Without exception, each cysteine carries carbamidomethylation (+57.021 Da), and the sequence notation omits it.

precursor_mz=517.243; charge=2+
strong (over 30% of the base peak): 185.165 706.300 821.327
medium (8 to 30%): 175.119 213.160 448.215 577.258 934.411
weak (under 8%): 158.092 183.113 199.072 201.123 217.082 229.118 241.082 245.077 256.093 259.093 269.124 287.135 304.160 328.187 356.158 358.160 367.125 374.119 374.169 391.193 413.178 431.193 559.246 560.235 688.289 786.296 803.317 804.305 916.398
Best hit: VLDEEGSER 99%
Elemental formula: C41H68N12O19
Explained intensity: 98%
Bond coverage: 8 of 8
Neutral mass: 1032.471 Da
Order not shown by the fragments: none
Fragment ions: 821.327 is y7 | 185.165 is a2 | 706.300 is y6 | 448.215 is y4 | 934.411 is y8 | 577.258 is y5 | 213.160 is b2 | 175.119 is y1 | 688.289 is y6-H2O | 245.077 is internal-DE | 803.317 is y7-H2O | 804.305 is y7-NH3 | 328.187 is b3 | 229.118 is internal-LD | 217.082 is internal-SE | 559.246 is y5-H2O | 431.193 is y4-NH3 | 201.123 is internal-LD-CO | 374.169 is y3-NH3 | 391.193 is y3 | 560.235 is y5-NH3 | 287.135 is y2-NH3 | 304.160 is y2 | 374.119 is internal-DEE | 916.398 is y8-H2O | 158.092 is y1-NH3 | 358.160 is internal-LDE | 241.082 is internal-EE-H2O | 199.072 is internal-SE-H2O | 259.093 is internal-EE

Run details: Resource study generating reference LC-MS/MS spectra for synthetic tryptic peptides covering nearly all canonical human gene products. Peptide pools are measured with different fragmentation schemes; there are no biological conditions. Conditions of this sample: run type: standard. Tandem mass spectra were obtained by HCD. The sample consists of synthetic peptides.